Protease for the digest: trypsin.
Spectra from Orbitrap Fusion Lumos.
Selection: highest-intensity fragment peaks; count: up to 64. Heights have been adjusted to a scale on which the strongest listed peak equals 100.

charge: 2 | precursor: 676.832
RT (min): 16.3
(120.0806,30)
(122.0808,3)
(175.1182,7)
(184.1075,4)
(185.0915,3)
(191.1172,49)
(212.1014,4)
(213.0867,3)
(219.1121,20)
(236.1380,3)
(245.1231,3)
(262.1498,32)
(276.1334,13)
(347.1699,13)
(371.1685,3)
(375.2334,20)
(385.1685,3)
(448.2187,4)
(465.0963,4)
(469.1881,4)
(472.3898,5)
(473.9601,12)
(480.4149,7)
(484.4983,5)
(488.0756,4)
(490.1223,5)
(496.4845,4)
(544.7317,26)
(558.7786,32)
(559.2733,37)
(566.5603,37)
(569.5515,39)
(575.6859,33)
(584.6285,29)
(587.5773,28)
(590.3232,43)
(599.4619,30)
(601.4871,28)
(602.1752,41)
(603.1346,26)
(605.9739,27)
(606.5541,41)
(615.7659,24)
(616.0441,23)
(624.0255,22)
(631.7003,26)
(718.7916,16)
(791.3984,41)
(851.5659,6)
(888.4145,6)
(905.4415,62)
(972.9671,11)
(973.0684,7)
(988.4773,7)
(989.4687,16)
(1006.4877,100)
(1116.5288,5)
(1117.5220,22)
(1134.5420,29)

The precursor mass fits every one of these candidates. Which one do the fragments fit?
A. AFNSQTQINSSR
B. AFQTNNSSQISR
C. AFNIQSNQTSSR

Option B. b and y ions that find a matching peak: 4 for A, 11 for B and 4 for C.

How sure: near certain, 99%
Marked peaks:
y1 175.1182
y2 262.1498
y3 375.2334
y5 590.3232
y7 791.3984
y8 905.4415
y9 1006.4877
y10 1134.5420
b2 219.1121
b3 347.1699
b4 448.2187
y2-NH3 245.1231
y8-NH3 888.4145
y9-H2O 988.4773
y9-NH3 989.4687
y10-H2O 1116.5288
y10-NH3 1117.5220
a2 191.1172
int FQ 276.1334
immonium F 120.0806